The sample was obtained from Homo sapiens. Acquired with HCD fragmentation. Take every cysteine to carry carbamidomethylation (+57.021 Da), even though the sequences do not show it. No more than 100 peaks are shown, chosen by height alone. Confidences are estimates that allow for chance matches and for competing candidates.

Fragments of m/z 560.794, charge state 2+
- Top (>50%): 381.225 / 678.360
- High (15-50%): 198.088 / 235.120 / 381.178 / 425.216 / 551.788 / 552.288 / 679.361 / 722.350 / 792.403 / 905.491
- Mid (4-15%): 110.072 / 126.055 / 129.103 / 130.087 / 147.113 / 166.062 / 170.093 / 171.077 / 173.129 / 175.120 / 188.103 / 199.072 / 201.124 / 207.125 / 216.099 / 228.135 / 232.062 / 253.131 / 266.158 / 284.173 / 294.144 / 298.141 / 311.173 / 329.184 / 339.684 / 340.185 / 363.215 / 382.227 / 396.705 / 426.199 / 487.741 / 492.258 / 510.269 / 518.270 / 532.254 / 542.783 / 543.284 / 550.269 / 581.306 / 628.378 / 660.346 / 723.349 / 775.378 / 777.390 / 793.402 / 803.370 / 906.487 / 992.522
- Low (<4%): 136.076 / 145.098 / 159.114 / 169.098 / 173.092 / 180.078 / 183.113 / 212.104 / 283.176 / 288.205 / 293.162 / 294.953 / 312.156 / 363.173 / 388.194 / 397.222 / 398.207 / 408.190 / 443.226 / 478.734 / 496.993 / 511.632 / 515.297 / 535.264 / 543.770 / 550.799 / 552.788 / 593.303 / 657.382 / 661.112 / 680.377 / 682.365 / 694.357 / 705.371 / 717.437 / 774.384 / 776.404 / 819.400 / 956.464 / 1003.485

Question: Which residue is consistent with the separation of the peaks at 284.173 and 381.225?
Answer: gap=97.052; residue=proline (P); residue mass=97.053

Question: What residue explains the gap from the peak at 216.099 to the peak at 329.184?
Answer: The distance between the peaks is 113.085, which fits the residue mass of leucine or isoleucine (L/I), 113.084.

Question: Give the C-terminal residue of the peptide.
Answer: K (lysine).

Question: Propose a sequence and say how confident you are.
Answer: QSINPAEPHK
Confidence in the match: 99%

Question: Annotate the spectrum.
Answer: 147.113: y1 +K, 284.173: y2 +H, 381.225: y3 +P, 510.269: y4 +E, 581.306: y5 +A, 678.360: y6 +P, 339.684: y6^2, 792.403: y7 +N, 396.705: y7^2, 905.491: y8 +I, 992.522: y9 +S, 216.099: b2 +QS, 329.184: b3 +I, 443.226: b4 +N, 487.741: b9^2, 129.103: y1-H2O, 130.087: y1-NH3, 363.215: y3-H2O, 492.258: y4-H2O, 660.346: y6-H2O, 775.378: y7-NH3, 388.194: y7-NH3^2, 198.088: b2-H2O, 199.072: b2-NH3, 311.173: b3-H2O, 312.156: b3-NH3, 425.216: b4-H2O, 426.199: b4-NH3, 593.303: b6-H2O, 722.350: b7-H2O, 819.400: b8-H2O, 956.464: b9-H2O, 478.734: b9-H2O^2, 188.103: a2, 551.788: p-H2O^2, 169.098: int(PA), 173.129: int(SI-CO), 183.113: int(SI-H2O), 201.124: int(SI), 207.125: int(PH-CO), 212.104: int(NP), 228.135: int(IN), 235.120: int(PH), 298.141: int(PAE), 532.254: int(PAEPH), 110.072: imm(H), 340.185: y6^2 iso1, 382.227: y3 iso1, 552.288: p-H2O^2 iso1, 552.788: p-H2O^2 iso2, 679.361: y6 iso1, 723.349: b7-H2O iso1, 793.402: y7 iso1, 906.487: y8 iso1

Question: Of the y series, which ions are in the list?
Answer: y1, y2, y3, y4, y5, y6, y7, y8 and y9.

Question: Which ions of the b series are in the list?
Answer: b2, b3, b4 and b9.